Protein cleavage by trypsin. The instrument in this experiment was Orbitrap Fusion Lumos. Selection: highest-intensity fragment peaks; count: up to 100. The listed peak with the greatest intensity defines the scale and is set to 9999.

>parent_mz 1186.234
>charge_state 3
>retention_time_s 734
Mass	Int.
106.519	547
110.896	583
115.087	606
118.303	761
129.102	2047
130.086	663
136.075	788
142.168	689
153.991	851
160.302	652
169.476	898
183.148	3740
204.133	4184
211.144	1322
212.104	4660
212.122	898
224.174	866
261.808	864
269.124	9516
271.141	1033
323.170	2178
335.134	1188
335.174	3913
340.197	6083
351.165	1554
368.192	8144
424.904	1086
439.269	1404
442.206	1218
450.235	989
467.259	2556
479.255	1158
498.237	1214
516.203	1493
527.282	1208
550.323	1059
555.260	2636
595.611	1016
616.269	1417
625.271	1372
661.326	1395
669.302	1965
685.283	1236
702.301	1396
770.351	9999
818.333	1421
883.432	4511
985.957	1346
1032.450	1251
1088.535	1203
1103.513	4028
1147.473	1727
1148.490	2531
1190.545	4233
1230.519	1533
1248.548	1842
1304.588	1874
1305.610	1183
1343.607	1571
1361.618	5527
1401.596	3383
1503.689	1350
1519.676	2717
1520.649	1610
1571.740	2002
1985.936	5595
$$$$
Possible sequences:
* SGENQSVDKSDTIPIPNGVVTNNSGYITNGYMGK (99%)
Mods: none
Theoretical neutral mass: 3555.6788 Da
Neutral mass: 3555.680 Da
Order not fixed by the main ion series: S1-Q5, S6-V7, D8-S10, P14-I15, P16-V20, T21-N22, G25-Y26, G33-K34
Assignments: 204.133 y2, 335.174 y3, 498.237 y4, 555.260 y5, 669.302 y6, 770.351 y7, 883.432 y8, 1103.513 y10, 1190.545 y11, 1304.588 y12, 1519.676 y14, 1985.936 y19, 516.203 b5, 702.301 b7, 1032.450 b10, 1147.473 b11, 1248.548 b12, 1361.618 b13, 1571.740 b15, 129.102 y1-H2O, 130.086 y1-NH3, 1401.596 y13-NH3, 685.283 b7-NH3, 1230.519 b12-H2O, 1343.607 b13-H2O, 183.148 int IP-CO, 211.144 int IP, 212.104 int PN, 269.124 int PNG, 271.141 int NGV, 335.134 int NGY, 368.192 int PNGV, 467.259 int PNGVV, 136.075 immonium Y